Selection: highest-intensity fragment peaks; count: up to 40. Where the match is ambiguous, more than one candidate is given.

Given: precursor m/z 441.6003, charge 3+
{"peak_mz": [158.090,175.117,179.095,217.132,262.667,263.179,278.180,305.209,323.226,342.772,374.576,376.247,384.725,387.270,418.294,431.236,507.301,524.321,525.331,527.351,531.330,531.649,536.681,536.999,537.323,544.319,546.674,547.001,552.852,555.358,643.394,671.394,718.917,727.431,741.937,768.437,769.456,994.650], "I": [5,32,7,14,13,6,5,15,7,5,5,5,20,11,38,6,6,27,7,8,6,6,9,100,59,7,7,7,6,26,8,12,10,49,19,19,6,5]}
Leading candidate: [TMTpro]-LHPFHVIR
Est. probability: 99%
Other possibilities: none
Chemical formula: C57[13C]7H100N16[15N]2O12; Matched intensity: 39%; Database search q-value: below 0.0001
Assignments: [(158.090, "y1-NH3"), (175.117, "y1"), (262.667, "y4 2+"), (278.180, "b2 2+"), (305.209, "intact tag"), (384.725, "y6 2+"), (387.270, "y3"), (418.294, "b1"), (507.301, "y4-NH3"), (524.321, "y4"), (527.351, "a2"), (555.358, "b2"), (671.394, "y5"), (768.437, "y6")]

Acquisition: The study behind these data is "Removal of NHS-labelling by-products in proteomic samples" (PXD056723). Species listed for the study: Homo sapiens and Bos taurus. Sample details: strain: Expi293; material: cell line tryptic peptides; treatment: Tris quench. Cleaved with trypsin. Fragmentation was carried out by HCD, with Orbitrap Ascend as the instrument.